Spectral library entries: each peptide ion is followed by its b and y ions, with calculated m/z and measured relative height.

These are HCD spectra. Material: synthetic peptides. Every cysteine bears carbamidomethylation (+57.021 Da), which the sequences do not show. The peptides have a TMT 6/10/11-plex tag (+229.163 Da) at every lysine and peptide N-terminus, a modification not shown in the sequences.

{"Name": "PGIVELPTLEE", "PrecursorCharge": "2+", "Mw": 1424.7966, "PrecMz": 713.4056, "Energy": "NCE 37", "peakList": [[148.06, 4, "y1"], [277.10, 2, "y2"], [384.24, 4, "b2"], [390.19, 1, "y3"], [497.33, 21, "b3"], [588.29, 5, "y5"], [596.40, 22, "b4"], [725.44, 100, "b5"], [838.52, 70, "b6"], [935.58, 3, "b7"], [1036.62, 20, "b8"], [1149.71, 2, "b9"]]}

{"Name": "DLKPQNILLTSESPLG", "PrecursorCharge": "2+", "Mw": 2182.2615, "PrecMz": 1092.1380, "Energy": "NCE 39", "peakList": [[189.12, 14, "y2"], [286.18, 57, "y3"], [345.20, 39, "b1"], [373.21, 10, "y4"], [458.28, 18, "b2"], [690.93, 100, "b8^2"], [747.48, 31, "b9^2"], [798.00, 6, "b10^2"], [815.54, 61, "b3"], [912.59, 2, "b4"], [1040.65, 6, "b5"], [1154.69, 22, "b6"], [1267.78, 10, "b7"], [1380.86, 6, "b8"], [1493.95, 2, "b9"]]}

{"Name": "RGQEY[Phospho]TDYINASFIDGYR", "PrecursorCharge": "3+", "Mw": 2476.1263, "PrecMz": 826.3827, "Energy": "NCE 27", "peakList": [[175.12, 9, "y1"], [286.18, 5, "b3^2"], [350.70, 10, "b4^2"], [386.27, 4, "b1"], [395.20, 31, "y3"], [472.22, 8, "b5^2"], [510.23, 9, "y4"], [522.74, 7, "b6^2"], [580.25, 100, "b7^2"], [623.31, 12, "y5"], [661.78, 74, "b8^2"], [718.33, 54, "b9^2"], [770.38, 19, "y6"], [775.35, 57, "b10^2"], [810.87, 42, "b11^2"], [854.38, 10, "b12^2"], [857.42, 37, "y7"], [928.45, 21, "y8"], [984.46, 6, "b14^2"], [1041.97, 16, "b15^2"], [1042.50, 68, "y9"], [1155.58, 8, "y10"], [1159.50, 5, "b7"], [1318.64, 10, "y11"]]}

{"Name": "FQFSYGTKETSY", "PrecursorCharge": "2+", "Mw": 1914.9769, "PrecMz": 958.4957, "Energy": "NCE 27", "peakList": [[377.24, 4, "b1"], [505.30, 4, "b2"], [652.37, 3, "b3"], [709.40, 3, "b8^2"], [739.40, 2, "b4"], [773.92, 7, "b9^2"], [824.44, 6, "b10^2"], [856.46, 1, "y5"], [867.96, 7, "b11^2"], [902.46, 2, "b5"], [959.48, 100, "b6"], [1014.53, 4, "y7"], [1177.59, 2, "y8"], [1264.63, 3, "y9"], [1411.69, 3, "y10"], [1539.75, 2, "y11"]]}

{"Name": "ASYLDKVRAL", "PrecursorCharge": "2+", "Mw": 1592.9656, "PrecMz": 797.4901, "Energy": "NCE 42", "peakList": [[301.21, 75, "b1"], [388.24, 63, "b2"], [408.29, 36, "y5^2"], [458.31, 12, "y4"], [551.30, 39, "b3"], [568.84, 18, "b6^2"], [618.37, 9, "b7^2"], [647.39, 4, "y9^2"], [664.39, 24, "b4"], [696.42, 17, "b8^2"], [731.94, 5, "b9^2"], [779.41, 81, "b5"], [815.57, 100, "y5"], [930.59, 15, "y6"], [1043.68, 12, "y7"], [1206.74, 13, "y8"], [1293.77, 26, "y9"]]}

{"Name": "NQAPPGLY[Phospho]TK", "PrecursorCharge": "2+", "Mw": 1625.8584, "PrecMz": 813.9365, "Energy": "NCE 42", "peakList": [[344.21, 58, "b1"], [376.28, 27, "y1"], [472.27, 100, "b2"], [477.32, 16, "y2"], [494.26, 12, "y6^2"], [542.79, 8, "y7^2"], [543.31, 52, "b3"], [720.35, 8, "y3"], [794.44, 3, "b6"], [833.44, 3, "y4"], [890.46, 16, "y5"], [987.51, 13, "y6"], [1084.56, 8, "y7"], [1155.60, 1, "y8"]]}

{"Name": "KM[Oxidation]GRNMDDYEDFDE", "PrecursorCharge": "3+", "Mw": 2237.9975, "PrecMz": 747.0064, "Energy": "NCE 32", "peakList": [[148.06, 51, "y1"], [263.09, 67, "y2"], [294.22, 5, "b1^2"], [410.16, 8, "y3"], [587.43, 5, "b1"], [654.35, 21, "b7^2"], [711.87, 51, "b8^2"], [793.40, 10, "b9^2"], [857.92, 21, "b10^2"], [915.43, 100, "b11^2"], [988.97, 8, "b12^2"], [1046.48, 15, "b13^2"]]}

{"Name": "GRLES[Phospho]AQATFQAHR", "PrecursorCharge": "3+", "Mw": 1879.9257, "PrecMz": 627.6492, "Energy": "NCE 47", "peakList": [[175.12, 100, "y1"], [222.15, 24, "b2^2"], [287.19, 7, "b1"], [312.18, 8, "y2"], [343.21, 16, "b4^2"], [383.21, 8, "y3"], [443.29, 5, "b2"], [511.27, 8, "y4"], [658.34, 10, "y5"], [685.42, 4, "b4"], [759.39, 10, "y6"], [830.43, 9, "y7"], [958.49, 5, "y8"], [1029.52, 4, "y9"]]}

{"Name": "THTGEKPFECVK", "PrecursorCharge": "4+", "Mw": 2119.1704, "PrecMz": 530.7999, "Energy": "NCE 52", "peakList": [[234.64, 27, "b2^2"], [285.17, 19, "b3^2"], [313.68, 13, "b4^2"], [331.22, 51, "b1"], [371.55, 5, "b6^3"], [376.28, 100, "y1"], [378.20, 8, "b5^2"], [468.28, 37, "b2"], [475.34, 33, "y2"], [556.83, 11, "b6^2"], [569.32, 7, "b3"], [626.35, 7, "b4"], [635.37, 22, "y3"], [755.39, 9, "b5"], [764.42, 7, "y4"], [911.49, 3, "y5"], [1008.54, 3, "y6"]]}